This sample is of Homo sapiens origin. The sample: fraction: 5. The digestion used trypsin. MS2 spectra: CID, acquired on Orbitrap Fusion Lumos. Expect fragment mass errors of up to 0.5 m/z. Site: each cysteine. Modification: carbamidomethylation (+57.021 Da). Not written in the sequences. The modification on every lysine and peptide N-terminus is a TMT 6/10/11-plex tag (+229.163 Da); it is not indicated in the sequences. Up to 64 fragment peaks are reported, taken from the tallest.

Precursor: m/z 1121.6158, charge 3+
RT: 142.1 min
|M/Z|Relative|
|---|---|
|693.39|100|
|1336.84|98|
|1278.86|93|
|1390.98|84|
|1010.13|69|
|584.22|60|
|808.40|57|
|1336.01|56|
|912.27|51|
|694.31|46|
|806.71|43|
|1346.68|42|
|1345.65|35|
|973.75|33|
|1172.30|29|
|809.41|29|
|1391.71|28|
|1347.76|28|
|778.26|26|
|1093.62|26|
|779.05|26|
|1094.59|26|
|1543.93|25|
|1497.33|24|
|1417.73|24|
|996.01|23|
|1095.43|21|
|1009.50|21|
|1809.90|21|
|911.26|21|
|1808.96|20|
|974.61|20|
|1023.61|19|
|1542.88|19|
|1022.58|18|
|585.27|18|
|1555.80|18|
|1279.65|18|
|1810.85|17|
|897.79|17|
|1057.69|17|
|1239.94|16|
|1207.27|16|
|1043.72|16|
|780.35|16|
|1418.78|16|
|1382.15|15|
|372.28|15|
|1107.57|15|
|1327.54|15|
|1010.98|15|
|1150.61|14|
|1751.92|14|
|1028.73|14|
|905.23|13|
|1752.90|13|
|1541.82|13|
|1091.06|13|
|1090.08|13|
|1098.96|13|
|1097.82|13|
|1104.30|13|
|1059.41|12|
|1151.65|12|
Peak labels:
- y6, 693.39
- y7 +N[Deamidated], 808.40
- y12, 1345.65
- y14 +PV, 1541.82
- y16 +PL, 1751.92
- y17 +G, 1808.96
- y17++, 905.23
- y18++ +H, 973.75
- y21++ +PVA, 1107.57
- b2 +AA, 372.28
- b4 +PD, 584.22
- b6 +PV, 780.35
- b8 +LE, 1022.58
- b9 +A, 1093.62
- b10 +G, 1150.61
- b12 +PV, 1346.68
- b13 +A, 1417.73
- b14++ +H, 778.26
- b15++ +G, 806.71
- b25++, 1336.01
- b19++ or y19++, 1009.50
- b4 isotope, 585.27
- y6 isotope, 694.31
- y7 isotope, 809.41
- b10 isotope, 1151.65
- b12 isotope, 1347.76
- b13 isotope, 1418.78
- y16 isotope, 1752.90
- y17 isotope, 1809.90
Sequence: AAPDPVLEAGPVAHGPLPVPLVLDN[Deamidated]GSFQVR
Assignment confidence: very likely, 95%
Mods: deamidation on N25; Calculated mass: 3361.8237 Da; Precursor mass error: +0.6 ppm; Bond coverage: 14 of 30; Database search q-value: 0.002; Protein: Actin-related protein 5 (ACTR5, Q9H9F9); Neutral mass: 3361.826 Da